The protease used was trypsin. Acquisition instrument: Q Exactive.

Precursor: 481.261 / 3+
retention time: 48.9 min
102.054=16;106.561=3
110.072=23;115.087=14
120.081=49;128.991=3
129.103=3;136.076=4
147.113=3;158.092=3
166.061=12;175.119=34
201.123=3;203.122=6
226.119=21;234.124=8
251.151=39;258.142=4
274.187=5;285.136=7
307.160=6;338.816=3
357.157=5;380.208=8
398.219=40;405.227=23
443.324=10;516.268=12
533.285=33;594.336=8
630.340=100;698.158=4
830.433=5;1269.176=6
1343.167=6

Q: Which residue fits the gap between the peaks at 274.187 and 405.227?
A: The residue matching the gap of 131.040 is methionine (M), residue mass 131.040.

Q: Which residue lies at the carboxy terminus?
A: Arginine (R).

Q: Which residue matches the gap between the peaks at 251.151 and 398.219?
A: The gap equals 147.068 and corresponds to phenylalanine (F), which has a residue mass of 147.068.

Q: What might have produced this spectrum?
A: LHFLTEAPQMVR
Conf.: 0.99

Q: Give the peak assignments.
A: 630.340 -> y5 | 120.081 -> Imm-F | 398.219 -> b3 | 251.151 -> b2 | 175.119 -> y1 | 533.285 -> y4 | 110.072 -> Imm-H | 405.227 -> y3 | 226.119 -> PQ internal | 102.054 -> Imm-E | 516.268 -> y4-17 | 380.208 -> b3-18 | 594.336 -> b5-18 | 285.136 -> HF internal | 203.122 -> y3^2 | 307.160 -> y5-17^2 | 830.433 -> y7 | 274.187 -> y2 | 357.157 -> PQM internal | 158.092 -> y1-17

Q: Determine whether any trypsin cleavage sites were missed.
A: Count: 0.

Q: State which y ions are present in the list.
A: y1, y2, y3, y4, y5 and y7.